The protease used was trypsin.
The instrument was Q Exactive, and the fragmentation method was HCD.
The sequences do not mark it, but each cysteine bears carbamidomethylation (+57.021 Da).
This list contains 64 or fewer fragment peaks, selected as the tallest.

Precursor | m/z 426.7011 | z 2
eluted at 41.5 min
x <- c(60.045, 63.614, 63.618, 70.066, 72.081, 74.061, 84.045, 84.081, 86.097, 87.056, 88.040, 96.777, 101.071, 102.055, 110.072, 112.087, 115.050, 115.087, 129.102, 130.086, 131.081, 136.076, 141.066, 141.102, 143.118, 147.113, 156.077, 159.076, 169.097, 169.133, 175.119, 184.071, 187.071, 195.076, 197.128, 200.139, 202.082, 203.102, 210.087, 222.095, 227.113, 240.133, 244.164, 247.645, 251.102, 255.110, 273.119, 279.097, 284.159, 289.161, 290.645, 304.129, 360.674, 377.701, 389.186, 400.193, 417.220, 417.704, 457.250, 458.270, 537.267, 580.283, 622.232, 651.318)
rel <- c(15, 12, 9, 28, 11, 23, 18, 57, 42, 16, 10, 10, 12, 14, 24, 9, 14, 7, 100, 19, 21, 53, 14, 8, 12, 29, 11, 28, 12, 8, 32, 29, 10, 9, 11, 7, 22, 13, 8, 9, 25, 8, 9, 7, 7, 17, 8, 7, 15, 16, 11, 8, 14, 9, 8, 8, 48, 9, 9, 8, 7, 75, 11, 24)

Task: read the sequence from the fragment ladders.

The precursor ion at m/z 426.7011 carries charge 2+, so its neutral mass is 851.388 Da.

y series (read from the C-terminus; start 19.018, water plus a proton):
y1 175.119: +156.101 = R
y2 289.161: +114.042 = N
y3 417.220: +128.059 = Q
y4 580.283: +163.063 = Y
y5 651.318: +71.035 = A
Difference between MH+ and the last y ion: 201.08 = maybe N + S; order not shown

b series, reading in from the N-terminus, initial value a proton (1.007):
b ion 115.050: +114.043 = maybe N, or G + G
b ion 202.082: +87.032 = S
b ion 273.119: +71.037 = A

These singly charged ions give only part of the sequence: [114.043]SAYQNR.

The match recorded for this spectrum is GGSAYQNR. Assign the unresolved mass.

- GG: calculated 114.043, observed 114.043
Total: 851.389 Da calculated, 851.388 Da from the precursor.

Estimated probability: 99%
Ion assignments:
60.045: immonium S
84.045: immonium Q-NH3
87.056: a2
101.071: immonium Q
112.087: immonium R-NH3
115.050: b2
136.076: immonium Y
175.119: y1
184.071: b3-H2O
202.082: b3
255.110: b4-H2O
273.119: b4
289.161: y2
290.645: y4^2
360.674: y6-H2O^2
389.186: y7-H2O^2
400.193: y3-NH3
417.220: y3
580.283: y4
651.318: y5